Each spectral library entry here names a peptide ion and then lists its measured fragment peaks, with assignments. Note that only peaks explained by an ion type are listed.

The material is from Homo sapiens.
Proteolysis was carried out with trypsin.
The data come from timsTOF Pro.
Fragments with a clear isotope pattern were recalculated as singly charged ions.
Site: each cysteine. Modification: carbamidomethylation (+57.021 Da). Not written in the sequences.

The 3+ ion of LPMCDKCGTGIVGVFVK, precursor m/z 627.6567
272.1588:15 (internal TGI)
381.2472:25 (y7^2+)
393.2492:48 (y3)
549.3394:81 (y5)
568.8083:17 (y11^2+)
608.7730:16 (b11-NH3^2+)
617.2397:15 (b5)
648.4066:170 (y6)
686.8085:17 (b13-NH3^2+)
761.4971:29 (y7)
818.5122:149 (y8)
835.9129:63 (y15^2+)
976.5856:51 (y10)
1046.4150:32 (b9-NH3)
1063.4399:42 (b9)
1102.4485:53 (b10-H2O)
1521.7683:19 (y14-H2O)
1539.7679:186 (y14)
1750.8093:72 (y16-NH3)
1767.8606:1000 (y16)
1880.9480:688 (precursor)
ID confidence: 0.90